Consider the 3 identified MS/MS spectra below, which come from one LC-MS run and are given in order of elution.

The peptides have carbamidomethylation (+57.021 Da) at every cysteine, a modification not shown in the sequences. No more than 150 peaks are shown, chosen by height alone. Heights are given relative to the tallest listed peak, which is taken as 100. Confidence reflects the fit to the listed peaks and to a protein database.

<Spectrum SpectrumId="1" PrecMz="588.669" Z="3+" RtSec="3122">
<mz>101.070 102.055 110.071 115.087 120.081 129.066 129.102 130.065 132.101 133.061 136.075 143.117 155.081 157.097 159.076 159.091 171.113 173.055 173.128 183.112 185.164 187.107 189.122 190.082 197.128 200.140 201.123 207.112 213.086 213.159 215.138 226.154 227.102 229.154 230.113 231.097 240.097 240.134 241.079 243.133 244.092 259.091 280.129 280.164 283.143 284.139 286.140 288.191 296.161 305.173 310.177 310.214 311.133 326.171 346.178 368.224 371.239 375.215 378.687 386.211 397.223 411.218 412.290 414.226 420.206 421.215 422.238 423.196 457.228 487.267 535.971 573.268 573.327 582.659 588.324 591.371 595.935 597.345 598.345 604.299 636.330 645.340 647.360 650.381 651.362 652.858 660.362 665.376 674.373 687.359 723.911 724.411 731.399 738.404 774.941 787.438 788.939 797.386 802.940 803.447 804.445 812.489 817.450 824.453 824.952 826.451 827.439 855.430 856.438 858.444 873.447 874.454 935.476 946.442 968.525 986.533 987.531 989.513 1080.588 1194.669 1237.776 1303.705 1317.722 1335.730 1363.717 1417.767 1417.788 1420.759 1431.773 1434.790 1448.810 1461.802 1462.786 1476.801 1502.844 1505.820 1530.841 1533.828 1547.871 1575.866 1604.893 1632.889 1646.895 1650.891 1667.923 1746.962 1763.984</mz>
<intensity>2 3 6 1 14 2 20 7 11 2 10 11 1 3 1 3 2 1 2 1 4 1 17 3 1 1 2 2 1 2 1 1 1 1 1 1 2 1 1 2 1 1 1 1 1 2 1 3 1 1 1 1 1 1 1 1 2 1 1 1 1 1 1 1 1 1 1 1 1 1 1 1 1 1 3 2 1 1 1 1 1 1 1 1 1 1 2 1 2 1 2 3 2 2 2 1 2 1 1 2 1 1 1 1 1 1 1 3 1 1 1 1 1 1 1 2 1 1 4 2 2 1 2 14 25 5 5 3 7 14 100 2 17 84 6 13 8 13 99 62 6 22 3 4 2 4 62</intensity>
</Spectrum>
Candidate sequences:
1. [-17.0265]-QQASERRLKPWLVGL [98%]
What each peak is: 1448.810 [a12] | 1547.871 [a13] | 1476.801 [b12] | 1575.866 [b13] | 1763.984 [precursor] | 1363.717 [b11] | 1632.889 [b14] | 189.122 [y2] | 1335.730 [a11] | 132.101 [y1] | 1604.893 [a14] | 1080.588 [b9] | 159.091 [Imm-W] | 102.055 [Imm-E] | 288.191 [y3] | 171.113 [y2-H2O] | 1237.776 [y10] | 101.070 [Imm-Q] | 240.097 [b2] | 311.133 [b3] | 582.659 [precursor-H2O+++] | 397.223 [internal-PWL] | 420.206 [b7++]

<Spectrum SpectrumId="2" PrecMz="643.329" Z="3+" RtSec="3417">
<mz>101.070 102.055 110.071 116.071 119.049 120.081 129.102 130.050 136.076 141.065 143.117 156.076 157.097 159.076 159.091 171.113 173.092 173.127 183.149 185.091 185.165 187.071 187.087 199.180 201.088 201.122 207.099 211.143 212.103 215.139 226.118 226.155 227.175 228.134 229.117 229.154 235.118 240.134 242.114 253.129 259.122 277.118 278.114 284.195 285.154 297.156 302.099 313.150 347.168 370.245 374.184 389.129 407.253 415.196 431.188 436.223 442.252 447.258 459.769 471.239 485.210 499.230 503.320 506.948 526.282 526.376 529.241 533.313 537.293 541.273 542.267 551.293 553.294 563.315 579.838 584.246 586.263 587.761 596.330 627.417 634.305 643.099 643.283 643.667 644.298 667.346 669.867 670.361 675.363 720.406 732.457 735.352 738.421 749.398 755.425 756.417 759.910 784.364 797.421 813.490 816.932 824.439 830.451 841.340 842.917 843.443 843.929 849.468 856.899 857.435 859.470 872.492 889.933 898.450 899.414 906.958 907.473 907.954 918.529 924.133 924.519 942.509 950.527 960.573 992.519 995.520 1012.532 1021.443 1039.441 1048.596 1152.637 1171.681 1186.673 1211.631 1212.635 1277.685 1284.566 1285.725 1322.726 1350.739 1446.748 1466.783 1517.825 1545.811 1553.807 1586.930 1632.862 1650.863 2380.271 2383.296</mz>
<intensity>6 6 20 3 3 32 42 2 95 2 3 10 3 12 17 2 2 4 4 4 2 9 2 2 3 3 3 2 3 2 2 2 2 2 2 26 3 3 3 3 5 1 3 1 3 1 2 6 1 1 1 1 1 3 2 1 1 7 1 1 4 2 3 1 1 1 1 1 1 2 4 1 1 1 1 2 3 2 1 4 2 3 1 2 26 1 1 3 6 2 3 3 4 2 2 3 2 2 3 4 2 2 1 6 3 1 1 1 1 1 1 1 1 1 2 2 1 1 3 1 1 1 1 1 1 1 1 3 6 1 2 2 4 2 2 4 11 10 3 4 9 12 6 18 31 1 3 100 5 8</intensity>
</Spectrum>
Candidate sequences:
1. GGYPSGAWSFWTKKGLVS [90%]
What each peak is: 1650.863 [y15] | 136.076 [Imm-Y] | 120.081 [Imm-F] | 1553.807 [y14] | 159.091 [Imm-W] | 1466.783 [y13] | 313.150 [internal-PSGA] | 185.091 [internal-PS] | 157.097 [internal-PS-CO] | 586.263 [internal-PSGAWS] | 732.457 [y7] | 143.117 [internal-GL-CO] | 503.320 [y5] | 278.114 [b3] | 918.529 [y8] | 1632.862 [y15-H2O] | 242.114 [internal-PSG] | 171.113 [internal-GL] | 499.230 [internal-PSGAW] | 816.932 [y15-H2O++] | 1152.637 [y10] | 898.450 [y16-H2O++] | 669.867 [y11++] | 1048.596 [y9-NH3] | 907.473 [y16++] | 459.769 [y8++] | 533.313 [y9++]

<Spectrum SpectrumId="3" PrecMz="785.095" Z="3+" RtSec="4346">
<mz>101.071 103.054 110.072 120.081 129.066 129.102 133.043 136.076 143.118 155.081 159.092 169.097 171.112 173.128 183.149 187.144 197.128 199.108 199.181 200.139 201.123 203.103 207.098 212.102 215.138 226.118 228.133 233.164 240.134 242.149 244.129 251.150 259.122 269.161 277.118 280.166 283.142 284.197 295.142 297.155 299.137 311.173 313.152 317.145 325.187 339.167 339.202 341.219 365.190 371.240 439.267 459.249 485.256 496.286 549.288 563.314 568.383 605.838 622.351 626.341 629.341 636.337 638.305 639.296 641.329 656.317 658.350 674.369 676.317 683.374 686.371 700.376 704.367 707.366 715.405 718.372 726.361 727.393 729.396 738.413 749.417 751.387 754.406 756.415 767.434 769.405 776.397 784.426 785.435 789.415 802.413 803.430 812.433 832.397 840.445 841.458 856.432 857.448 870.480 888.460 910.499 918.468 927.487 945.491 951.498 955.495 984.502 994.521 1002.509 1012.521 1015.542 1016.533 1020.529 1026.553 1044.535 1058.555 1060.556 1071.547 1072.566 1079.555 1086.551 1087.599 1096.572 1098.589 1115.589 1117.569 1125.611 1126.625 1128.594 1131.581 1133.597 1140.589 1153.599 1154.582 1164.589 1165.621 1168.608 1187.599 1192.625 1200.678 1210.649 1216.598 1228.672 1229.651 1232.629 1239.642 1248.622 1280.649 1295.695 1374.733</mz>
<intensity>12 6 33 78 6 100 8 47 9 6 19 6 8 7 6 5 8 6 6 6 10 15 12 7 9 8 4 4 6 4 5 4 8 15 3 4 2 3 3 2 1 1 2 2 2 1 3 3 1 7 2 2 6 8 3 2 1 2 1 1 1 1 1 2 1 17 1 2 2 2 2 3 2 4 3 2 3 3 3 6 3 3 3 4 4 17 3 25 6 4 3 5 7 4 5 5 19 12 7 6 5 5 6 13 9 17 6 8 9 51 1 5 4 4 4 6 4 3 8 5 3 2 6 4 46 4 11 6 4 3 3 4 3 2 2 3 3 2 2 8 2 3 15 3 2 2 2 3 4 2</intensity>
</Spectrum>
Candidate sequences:
1. STGACAKVGLLGILGVSICGGIHL [99%]
What each peak is: 1012.521 [y10] | 1115.589 [b12] | 110.072 [Imm-H] | 856.432 [y8] | 656.317 [y6] | 769.405 [y7] | 955.495 [y9] | 1228.672 [b13] | 269.161 [y2] | 945.491 [b10] | 1125.611 [y11] | 496.286 [y5] | 226.118 [internal-GVS-H2O] | 994.521 [y10-H2O] | 1200.678 [a13] | 133.043 [Imm-C(cam)] | 927.487 [b10-H2O] | 1058.555 [b11] | 244.129 [internal-GVS] | 228.133 [internal-GGI] | 251.150 [y2-H2O] | 832.397 [b9] | 1295.695 [y13] | 549.288 [b12-H2O++] | 284.197 [internal-GLL] | 749.417 [b16++] | 341.219 [internal-GLLG] | 605.838 [b13-H2O++] | 439.267 [y4] | 317.145 [b4] | 563.314 [y11++] | 1210.649 [b13-H2O] | 676.317 [b7] | 299.137 [b4-H2O] | 365.190 [internal-GGIH]

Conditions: Sample organism: Mus musculus. Recorded for this sample: extract: 80% acetonitrile supernatant, HLB solid phase extraction, reduced and alkylated peptides. The peptides went into the measurement without being digested by a protease. The instrument used was Q Exactive.